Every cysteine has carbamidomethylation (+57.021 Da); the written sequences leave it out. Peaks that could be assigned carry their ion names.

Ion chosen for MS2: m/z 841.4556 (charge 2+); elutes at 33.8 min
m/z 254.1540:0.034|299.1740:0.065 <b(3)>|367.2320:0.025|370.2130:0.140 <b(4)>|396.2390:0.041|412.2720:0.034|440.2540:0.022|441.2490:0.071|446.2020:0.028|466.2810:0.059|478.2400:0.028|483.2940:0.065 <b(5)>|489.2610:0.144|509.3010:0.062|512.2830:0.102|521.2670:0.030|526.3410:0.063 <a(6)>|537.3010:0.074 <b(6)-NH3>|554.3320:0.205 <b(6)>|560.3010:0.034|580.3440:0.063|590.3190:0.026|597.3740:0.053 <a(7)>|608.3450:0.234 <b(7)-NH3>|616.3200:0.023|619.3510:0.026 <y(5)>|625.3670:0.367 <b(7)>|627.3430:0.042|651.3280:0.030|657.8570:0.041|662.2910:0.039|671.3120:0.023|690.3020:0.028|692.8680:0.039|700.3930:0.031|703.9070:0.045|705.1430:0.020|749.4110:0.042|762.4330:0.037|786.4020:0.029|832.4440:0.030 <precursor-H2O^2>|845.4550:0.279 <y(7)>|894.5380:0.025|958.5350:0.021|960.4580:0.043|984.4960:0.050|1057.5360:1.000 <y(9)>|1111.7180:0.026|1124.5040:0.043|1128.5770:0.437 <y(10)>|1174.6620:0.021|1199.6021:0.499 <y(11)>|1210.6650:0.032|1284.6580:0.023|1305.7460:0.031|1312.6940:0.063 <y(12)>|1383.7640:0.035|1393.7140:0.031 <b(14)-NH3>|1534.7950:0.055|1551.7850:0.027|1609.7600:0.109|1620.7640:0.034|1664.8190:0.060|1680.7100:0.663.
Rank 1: ANIALAAPDPEFSLPR - highly likely
Mods: none
Chemical formula: C76H120N20O23
Theoretical neutral mass: 1680.8835 Da
Mass error: +7.8 ppm
Matched intensity: 59%
Cleavages seen: 7 of 15
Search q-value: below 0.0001
Neutral mass: 1680.897 Da
Residues the ladder does not order: A1-I3, P8-D9, P10-E11, F12-R16

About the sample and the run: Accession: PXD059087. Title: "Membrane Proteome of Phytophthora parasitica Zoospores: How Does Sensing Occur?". Species sampled: Phytophthora nicotianae. Sample details: material: zoospore flagella membrane fraction; time: zoospore stage; medium: V8 liquid medium, then 2% water agar for 7 days, zoospores released in water; extract: membrane-enriched (Mem-PER), SDS-PAGE gel band in-gel tryptic digest. Protease used: trypsin. MS instrument: timsTOF Pro.